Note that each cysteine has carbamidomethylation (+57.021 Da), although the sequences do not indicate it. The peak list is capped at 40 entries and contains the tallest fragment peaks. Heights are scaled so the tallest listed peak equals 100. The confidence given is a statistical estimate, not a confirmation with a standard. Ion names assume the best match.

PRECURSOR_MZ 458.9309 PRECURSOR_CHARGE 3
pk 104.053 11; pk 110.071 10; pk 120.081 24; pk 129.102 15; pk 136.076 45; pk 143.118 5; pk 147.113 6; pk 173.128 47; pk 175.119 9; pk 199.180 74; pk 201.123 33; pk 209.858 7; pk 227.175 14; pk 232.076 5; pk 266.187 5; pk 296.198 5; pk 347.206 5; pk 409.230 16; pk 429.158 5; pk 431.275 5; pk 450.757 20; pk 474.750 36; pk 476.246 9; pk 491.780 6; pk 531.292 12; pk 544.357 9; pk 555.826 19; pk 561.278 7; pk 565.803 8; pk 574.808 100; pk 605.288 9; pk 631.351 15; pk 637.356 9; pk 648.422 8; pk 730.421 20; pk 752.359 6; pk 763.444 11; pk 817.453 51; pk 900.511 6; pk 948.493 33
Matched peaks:
- y1 +K, 147.113
- y3 +QR, 431.275
- y4 +L, 544.357
- y6 +GE, 730.421
- y7 +S, 817.453
- y7²⁺, 409.230
- y8 +M, 948.493
- y8²⁺, 474.750
- y9²⁺ +L, 531.292
- y10²⁺ +S, 574.808
- y11²⁺ +I, 631.351
- b2 +LI, 227.175
- y1-H2O, 129.102
- y10-H2O²⁺, 565.803
- b3-H2O, 296.198
- a2, 199.180
- int. IS-CO, 173.128
- int. IS, 201.123
- immonium M, 104.053
Shortlist:
1. LISLMSGELQRK | 99%
Elemental formula: C59H107N17O18S
Error: +0.6 ppm
Bond coverage: 9 of 11
From protein: C2 domain-containing protein 5 (C2CD5, Q86YS7)
Protein's organism: Homo sapiens
Observed mass: 1373.771 Da
Residues the ladder does not order: G7-E8, Q10-R11

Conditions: Material from Homo sapiens was analysed. Conditions of this sample: material: cultured breast cancer cells. For digestion, trypsin was used. For these spectra the fragmentation method was HCD.